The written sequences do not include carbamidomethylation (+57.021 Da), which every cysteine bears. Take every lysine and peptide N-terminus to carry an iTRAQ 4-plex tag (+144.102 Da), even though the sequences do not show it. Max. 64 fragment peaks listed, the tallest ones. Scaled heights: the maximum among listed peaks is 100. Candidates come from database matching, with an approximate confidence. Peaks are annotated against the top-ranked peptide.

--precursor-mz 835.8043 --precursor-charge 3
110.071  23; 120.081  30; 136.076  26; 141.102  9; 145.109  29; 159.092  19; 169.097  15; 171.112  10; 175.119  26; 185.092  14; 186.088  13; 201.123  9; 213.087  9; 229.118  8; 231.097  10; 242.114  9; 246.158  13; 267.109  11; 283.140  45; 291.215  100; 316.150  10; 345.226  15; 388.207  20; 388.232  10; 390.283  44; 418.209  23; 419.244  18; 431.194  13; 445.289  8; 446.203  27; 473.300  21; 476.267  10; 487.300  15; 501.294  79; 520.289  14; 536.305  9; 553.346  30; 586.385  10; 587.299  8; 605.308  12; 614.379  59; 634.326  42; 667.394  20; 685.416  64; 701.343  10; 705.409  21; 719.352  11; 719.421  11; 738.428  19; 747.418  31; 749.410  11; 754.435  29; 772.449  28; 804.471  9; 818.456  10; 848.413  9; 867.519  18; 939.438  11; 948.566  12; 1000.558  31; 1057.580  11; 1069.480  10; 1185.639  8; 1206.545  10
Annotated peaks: 291.215 [y1 +K], 390.283 [y2 +V], 553.346 [y3 +Y], 667.394 [y4 +N], 738.428 [y5 +A], 948.566 [y7 +IP], 388.207 [b2 +GW], 501.294 [b3 +L], 614.379 [b4 +L], 685.416 [b5 +A], 772.449 [b6 +S], 1000.558 [b8 +LD], 1057.580 [b9 +G], 1185.639 [b10 +Q], 818.456 [y6-17], 754.435 [b6-18], 867.519 [b7-18], 473.300 [a3], 586.385 [a4], 141.102 [internal PA-28], 169.097 [internal PA], 171.112 [internal GL], 186.088 [internal GQ], 201.123 [internal SL], 229.118 [internal LD], 283.140 [internal PAN], 316.150 [internal SLD], 446.203 [internal PANY], 136.076 [Y immonium], 159.092 [W immonium], 145.109 [tag ion]
ID: GWLLASLDGQTTGLIPANYVK [99%]
Modified residues: only the fixed ones
Formula: C110[13C]6H185N27[15N]2O32
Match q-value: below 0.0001
Order not shown by the fragments: G1-W2, L7-D8, T11-L14, I15-P16

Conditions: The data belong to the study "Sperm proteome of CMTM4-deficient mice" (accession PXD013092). Sampled organism(s): Mus musculus. The sample: material: sperm; itraq mix: Cmtm4 knockout and wild type. Enzyme: trypsin. Mass spectrometer used: Q Exactive.